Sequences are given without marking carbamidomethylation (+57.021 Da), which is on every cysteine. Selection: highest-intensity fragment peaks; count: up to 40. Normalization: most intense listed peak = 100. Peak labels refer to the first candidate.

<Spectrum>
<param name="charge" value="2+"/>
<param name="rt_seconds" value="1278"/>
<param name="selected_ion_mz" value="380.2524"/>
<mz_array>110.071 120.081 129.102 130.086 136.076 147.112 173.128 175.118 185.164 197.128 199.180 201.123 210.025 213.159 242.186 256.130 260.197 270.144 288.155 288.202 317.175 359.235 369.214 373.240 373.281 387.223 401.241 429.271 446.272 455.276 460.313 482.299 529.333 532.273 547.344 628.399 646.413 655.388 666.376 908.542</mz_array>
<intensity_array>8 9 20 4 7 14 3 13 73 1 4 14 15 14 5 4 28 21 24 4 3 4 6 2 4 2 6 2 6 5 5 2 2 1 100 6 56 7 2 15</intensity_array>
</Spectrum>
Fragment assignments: 147.11: y1 +K | 260.20: y2 +L | 373.28: y3 +I | 460.31: y4 +S | 547.34: y5 +S | 646.41: y6 +V | 213.16: b2 +IV | 387.22: b4 +SS | 129.10: y1-18 | 130.09: y1-17 | 242.19: y2-18 | 529.33: y5-18 | 628.40: y6-18 | 369.21: b4-18 | 482.30: b5-18 | 185.16: a2 | 173.13: int SI-28 | 201.12: int SI | 270.14: int SSI-18 | 288.16: int SSI | 401.24: int SSIL
Sequence: IVSSILK, 98%
Share of listed intensity explained: 78%
Precursor neutral mass: 758.490 Da
Order not fixed by the main ion series: none

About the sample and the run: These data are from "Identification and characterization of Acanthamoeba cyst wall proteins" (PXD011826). This sample is of Acanthamoeba castellanii str. Neff origin. Peptides were generated by digestion with trypsin.